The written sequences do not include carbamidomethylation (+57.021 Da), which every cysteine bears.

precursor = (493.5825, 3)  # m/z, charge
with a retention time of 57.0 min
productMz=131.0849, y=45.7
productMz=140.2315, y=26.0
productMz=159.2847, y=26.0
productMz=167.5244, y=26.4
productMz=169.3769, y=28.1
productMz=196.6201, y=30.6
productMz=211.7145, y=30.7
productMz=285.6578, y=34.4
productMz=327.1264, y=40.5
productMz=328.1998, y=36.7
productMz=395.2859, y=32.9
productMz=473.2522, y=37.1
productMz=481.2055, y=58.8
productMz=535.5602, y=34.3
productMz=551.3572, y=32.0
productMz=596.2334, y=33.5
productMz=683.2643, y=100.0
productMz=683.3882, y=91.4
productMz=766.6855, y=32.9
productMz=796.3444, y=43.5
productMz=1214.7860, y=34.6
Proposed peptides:
1) CLKAPILSDSSCK | 99%
Modifications: only the fixed ones
Chemical formula: C61H107N17O21S2
Monoisotopic mass: 1477.7269 Da
Error: -0.8 ppm
Share of listed intensity explained: 47%
Protein's organism: Bos taurus
Residues whose order the peaks leave open: C1-A4, S10-K13
Peak annotations: 285.66 b5^2 | 473.25 b4 | 481.21 y4 | 596.23 y5 | 683.26 y6 | 683.39 b6 | 796.34 y7

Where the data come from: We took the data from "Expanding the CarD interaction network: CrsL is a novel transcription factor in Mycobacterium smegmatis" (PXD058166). The sample was sourced from Mycolicibacterium smegmatis. Sample conditions: material: cells; genotype: CarD-FLAG; treatment: anhydrotetracycline induction; dose: 1 ng/mL anhydrotetracycline; time: exponential phase (6 h); medium: Middlebrook 7H9 with 0.2% glycerol and 0.05% Tween 80; extract: anti-FLAG immunoprecipitation eluate. The protein sample was treated with trypsin for digestion. MS/MS on Orbitrap Fusion Lumos, fragmentation by HCD.